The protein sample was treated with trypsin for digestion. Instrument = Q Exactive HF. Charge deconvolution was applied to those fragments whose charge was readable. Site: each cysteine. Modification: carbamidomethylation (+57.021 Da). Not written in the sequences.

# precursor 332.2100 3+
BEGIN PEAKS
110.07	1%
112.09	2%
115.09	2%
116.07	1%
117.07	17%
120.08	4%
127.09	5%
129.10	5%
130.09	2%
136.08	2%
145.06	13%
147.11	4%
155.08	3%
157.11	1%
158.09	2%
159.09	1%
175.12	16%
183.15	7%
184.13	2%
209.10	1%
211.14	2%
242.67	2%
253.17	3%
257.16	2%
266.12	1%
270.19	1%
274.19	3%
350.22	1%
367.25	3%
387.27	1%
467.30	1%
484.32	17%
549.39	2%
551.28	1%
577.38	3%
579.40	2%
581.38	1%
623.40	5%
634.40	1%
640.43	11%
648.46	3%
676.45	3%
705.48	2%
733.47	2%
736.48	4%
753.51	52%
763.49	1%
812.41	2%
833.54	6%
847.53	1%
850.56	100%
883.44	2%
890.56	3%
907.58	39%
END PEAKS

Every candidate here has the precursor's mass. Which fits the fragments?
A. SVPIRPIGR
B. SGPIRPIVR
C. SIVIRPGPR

B, peptide SGPIRPIVR. Matched fragment ions of the b and y series: 3 for A, 10 for B and 2 for C.

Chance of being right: 0.99
Assigned peaks: imm R-NH3 = 112.09 | a2 = 117.07 | int GP-CO = 127.09 | b2 = 145.06 | int GP = 155.08 | y1-H2O = 157.11 | y1-NH3 = 158.09 | y1 = 175.12 | int PI-CO = 183.15 | int PI = 211.14 | y4^2 = 242.67 | y2-NH3 = 257.16 | int IR = 270.19 | y2 = 274.19 | int PIR = 367.25 | y3 = 387.27 | y4-NH3 = 467.30 | y4 = 484.32 | int PIRPI = 577.38 | y5-NH3 = 623.40 | y5 = 640.43 | int PIRPIV = 676.45 | y6-NH3 = 736.48 | y6 = 753.51 | y7-NH3 = 833.54 | y7 = 850.56 | y8-NH3 = 890.56 | y8 = 907.58